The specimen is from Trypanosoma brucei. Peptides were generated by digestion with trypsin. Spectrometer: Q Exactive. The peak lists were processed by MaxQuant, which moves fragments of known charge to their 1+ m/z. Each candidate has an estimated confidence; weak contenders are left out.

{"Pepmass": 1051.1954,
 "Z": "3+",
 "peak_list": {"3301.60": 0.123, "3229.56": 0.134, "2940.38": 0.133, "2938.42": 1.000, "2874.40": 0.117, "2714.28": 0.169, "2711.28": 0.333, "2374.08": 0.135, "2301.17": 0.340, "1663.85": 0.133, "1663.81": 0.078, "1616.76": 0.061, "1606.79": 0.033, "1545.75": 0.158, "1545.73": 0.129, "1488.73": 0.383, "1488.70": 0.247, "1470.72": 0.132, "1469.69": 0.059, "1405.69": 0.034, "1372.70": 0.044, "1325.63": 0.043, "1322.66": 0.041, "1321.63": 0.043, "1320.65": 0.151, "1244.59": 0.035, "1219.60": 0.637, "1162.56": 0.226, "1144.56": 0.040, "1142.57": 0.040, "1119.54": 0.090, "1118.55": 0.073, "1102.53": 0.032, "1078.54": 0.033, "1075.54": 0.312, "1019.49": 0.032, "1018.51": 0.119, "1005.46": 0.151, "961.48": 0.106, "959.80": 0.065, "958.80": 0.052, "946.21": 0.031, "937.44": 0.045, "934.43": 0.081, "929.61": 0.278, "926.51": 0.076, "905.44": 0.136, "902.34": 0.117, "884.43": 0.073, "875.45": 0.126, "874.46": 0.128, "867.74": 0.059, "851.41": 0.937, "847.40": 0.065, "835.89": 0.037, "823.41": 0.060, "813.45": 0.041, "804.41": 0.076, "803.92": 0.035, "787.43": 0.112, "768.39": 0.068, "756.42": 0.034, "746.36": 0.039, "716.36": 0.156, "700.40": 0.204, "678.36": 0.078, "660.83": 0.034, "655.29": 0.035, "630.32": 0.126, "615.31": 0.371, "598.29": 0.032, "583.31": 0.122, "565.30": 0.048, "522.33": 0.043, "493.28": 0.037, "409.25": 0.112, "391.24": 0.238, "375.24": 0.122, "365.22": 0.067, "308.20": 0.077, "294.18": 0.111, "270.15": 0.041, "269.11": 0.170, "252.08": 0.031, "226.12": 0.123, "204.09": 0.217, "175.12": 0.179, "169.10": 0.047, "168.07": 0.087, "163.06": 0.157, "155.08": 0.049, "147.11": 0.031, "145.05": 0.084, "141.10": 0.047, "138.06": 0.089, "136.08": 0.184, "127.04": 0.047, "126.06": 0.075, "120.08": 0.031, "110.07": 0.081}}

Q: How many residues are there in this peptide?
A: Length: 32 residues.

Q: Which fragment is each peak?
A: y1 +R 175.12; y3 +TV 375.24; y6 +PVE 700.40; y7 +S 787.43; y8 +S 874.46; y9 +S 961.48; y10 +G 1018.51; y11 +G 1075.54; y12 +S 1162.56; y13 +G 1219.60; y14 +T 1320.65; y14(2+) 660.83; y16 +PA 1488.73; y17 +G 1545.75; y18 +A 1616.76; y24 2301.17; b2 +MH 269.11; b6 655.29; b8 +PV 851.41; b12(2+) 630.32; b14(2+) +LY 768.39; b15(2+) +A 803.92; b16 +G 1663.85; y12-18 1144.56; y16-18 1470.72; y24-17(2+) 1142.57; b16-18(2+) 823.41; int. PA-28 141.10; int. GP 155.08; int. PA 169.10; int. AGP 226.12; int. PAT 270.15; int. PVP 294.18; int. PPL 308.20; int. PVPP 391.24; int. PPLT 409.25; int. PPLTL 522.33; int. PTTSPV 583.31; immonium H 110.07; immonium Y 136.08

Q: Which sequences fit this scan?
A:
#1 MHPTTSPVPPLTLYAGPATGSGGSSSPVETVR: 0.99

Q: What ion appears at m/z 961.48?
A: m/z 961.48 is assigned as y9, that is, the last 9 residues (SSSPVETVR), charge 1+.

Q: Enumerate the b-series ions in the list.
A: b2, b6, b8, b12, b14, b15 and b16.

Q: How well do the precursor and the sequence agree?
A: The theoretical value, m/z 1051.1958, yields a relative error of -0.4 ppm.

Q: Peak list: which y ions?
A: y1, y3, y6, y7, y8, y9, y10, y11, y12, y13, y14, y16, y17, y18 and y24.